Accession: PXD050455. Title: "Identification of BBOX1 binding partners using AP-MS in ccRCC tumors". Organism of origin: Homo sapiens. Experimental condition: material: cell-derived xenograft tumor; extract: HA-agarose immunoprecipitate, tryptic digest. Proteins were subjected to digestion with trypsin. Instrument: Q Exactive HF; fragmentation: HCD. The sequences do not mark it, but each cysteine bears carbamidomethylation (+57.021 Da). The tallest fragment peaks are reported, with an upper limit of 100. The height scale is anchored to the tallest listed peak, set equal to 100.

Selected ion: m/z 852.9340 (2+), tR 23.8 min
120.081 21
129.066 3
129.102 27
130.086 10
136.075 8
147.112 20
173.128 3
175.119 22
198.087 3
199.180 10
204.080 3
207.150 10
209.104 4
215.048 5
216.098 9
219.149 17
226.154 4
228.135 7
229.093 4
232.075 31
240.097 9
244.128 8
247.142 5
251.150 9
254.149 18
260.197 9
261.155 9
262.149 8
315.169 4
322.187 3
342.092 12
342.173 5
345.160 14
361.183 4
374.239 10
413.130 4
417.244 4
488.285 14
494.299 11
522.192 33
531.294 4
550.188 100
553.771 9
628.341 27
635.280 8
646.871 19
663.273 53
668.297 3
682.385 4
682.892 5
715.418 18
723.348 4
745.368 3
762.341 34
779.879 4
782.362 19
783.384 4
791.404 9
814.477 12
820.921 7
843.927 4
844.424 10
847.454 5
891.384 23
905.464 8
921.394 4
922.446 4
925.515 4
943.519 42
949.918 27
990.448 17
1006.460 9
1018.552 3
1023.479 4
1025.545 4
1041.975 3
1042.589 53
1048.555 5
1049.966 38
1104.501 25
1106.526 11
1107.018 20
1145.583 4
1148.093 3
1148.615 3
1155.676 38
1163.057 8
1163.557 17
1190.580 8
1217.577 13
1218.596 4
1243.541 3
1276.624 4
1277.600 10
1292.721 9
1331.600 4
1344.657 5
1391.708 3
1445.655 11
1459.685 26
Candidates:
1) EN[Ammonia-loss]DAHLVEVNLNNIK, 0.70
2) other, 0.30
Neutral mass: 1703.853 Da
Peak labels:
y1-H2O 129.102
y1-NH3 130.086
y1 147.112
AH internal 209.104
NL internal 228.135
NN internal 229.093
HL internal 251.150
y2 260.197
AHL internal 322.187
b3 342.092
y3 374.239
b4 413.130
y4 488.285
a5 522.192
b5 550.188
a6 635.280
y11 2+ 646.871
b6 663.273
y12 2+ 682.385
y12 2+ 13C 682.892
y6 715.418
b7 762.341
b14 2+ 779.879
y7 814.477
precursor-H2O 2+ 843.927
precursor-NH3 2+ 844.424
b8 891.384
y8-H2O 925.515
y8 943.519
b9 990.448
y9 1042.589
b10 1104.501
y10 1155.676
b11 1217.577
y11 1292.721
b13 1445.655